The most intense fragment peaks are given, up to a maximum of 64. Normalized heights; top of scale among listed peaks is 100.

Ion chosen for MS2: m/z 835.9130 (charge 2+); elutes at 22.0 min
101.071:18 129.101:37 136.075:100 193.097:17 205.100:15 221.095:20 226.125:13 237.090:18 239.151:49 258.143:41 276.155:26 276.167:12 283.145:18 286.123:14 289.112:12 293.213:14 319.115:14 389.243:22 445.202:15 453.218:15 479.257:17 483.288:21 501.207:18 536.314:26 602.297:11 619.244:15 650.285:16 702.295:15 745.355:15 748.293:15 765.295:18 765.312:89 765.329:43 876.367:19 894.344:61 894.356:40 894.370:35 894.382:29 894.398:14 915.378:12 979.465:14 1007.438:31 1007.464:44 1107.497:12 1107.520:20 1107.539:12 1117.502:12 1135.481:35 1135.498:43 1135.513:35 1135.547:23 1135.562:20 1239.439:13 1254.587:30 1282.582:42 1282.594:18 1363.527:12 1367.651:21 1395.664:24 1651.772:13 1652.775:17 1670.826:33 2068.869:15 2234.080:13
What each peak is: 101.071 = Q immonium | 129.101 = y1-H2O | 136.075 = Y immonium | 258.143 = y2-H2O | 276.155 = y2 | 389.243 = y3 | 536.314 = y4 | 650.285 = b5 | 748.293 = b6-NH3 | 765.312 = b6 | 876.367 = b7-H2O | 894.356 = b7 | 1007.438 = b8 | 1107.497 = a9 | 1117.502 = b9-H2O | 1135.498 = b9 | 1135.562 = y9 | 1254.587 = a10 | 1282.582 = b10 | 1367.651 = y11-H2O | 1395.664 = b11
Likeliest peptide: (ac)-SRSYNDELQFLEK
Posterior probability: 99%
Modifications: acetylation on the N-terminus; Elemental formula: C73H111N19O26; Bond coverage: 8 of 12; Protein: RNA-splicing ligase RtcB homolog (RTCB, Q9Y3I0); Observed mass: 1669.811 Da

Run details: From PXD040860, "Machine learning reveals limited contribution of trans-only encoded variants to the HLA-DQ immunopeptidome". The specimen is from Homo sapiens. No protease was added before measurement. Instrument for these spectra: TripleTOF 5600.